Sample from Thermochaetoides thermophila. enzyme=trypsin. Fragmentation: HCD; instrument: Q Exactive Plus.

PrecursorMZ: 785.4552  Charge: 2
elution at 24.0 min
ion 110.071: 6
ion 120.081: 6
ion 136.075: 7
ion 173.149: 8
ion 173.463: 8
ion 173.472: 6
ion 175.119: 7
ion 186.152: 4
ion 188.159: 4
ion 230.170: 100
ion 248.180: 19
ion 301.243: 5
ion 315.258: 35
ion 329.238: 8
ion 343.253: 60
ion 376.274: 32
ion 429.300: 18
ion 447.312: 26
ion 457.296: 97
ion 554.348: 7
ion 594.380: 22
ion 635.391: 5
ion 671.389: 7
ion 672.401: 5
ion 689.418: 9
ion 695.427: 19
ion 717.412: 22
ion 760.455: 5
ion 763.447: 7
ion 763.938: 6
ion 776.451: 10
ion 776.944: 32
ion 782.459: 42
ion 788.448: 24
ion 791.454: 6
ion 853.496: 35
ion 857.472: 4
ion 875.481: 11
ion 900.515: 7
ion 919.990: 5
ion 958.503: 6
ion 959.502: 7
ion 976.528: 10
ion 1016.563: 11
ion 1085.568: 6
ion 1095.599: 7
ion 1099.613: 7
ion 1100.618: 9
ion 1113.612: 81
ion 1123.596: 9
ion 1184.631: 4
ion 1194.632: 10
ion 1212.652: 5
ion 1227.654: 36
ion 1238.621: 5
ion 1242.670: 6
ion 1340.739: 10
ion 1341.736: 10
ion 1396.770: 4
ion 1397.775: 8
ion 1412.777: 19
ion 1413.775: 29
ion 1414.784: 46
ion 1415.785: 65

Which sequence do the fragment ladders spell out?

Precursor m/z 785.4552 at 2+ works out to 1568.896 Da neutral mass.

Starting from water plus a proton (19.018), the y series reads from the C-terminus:
y1 376.274: +357.256 = K(+229.16)
y2 447.312: +71.038 = A
y3 594.380: +147.068 = F
y4 695.427: +101.047 = T
y5 782.459: +87.032 = S
y6 853.496: +71.037 = A
y7 1016.563: +163.067 = Y
y8 1113.612: +97.049 = P
y9 1227.654: +114.042 = N
End of the y ladder to MH+: 342.25 = L/I with the terminal +229.16

b ladder, starting at 1.007 for a proton, read from the N-terminus:
b1 343.253: +342.246 = L/I with the terminal +229.16
b2 457.296: +114.043 = N
b3 554.348: +97.052 = P
b4 717.412: +163.064 = Y
b5 788.448: +71.036 = A
b6 875.481: +87.033 = S
b7 976.528: +101.047 = T
b8 1123.596: +147.068 = F
b9 1194.632: +71.036 = A
Gap from the last b ion to MH+ - H2O: 357.26 = K(+229.16)

Sequence matched: [TMT6plex]-LNPYASTFAK[TMT6plex] (theoretical mass 1568.897 Da). The mass differences alone cannot distinguish L from I.

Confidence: 99%
What each peak is:
  376.27 y1
  447.31 y2
  594.38 y3
  695.43 y4
  782.46 y5
  853.50 y6
  1016.56 y7
  1113.61 y8
  1227.65 y9
  343.25 b1
  457.30 b2
  554.35 b3
  717.41 b4
  788.45 b5
  875.48 b6
  976.53 b7
  1123.60 b8
  1194.63 b9
  1095.60 y8-18
  857.47 b6-18
  959.50 b7-17
  315.26 a1
  429.30 a2
  689.42 a4
  760.46 a5
  776.45 p-18^2
  776.94 p-17^2
  120.08 immonium F
  136.08 immonium Y
  230.17 cleaved tag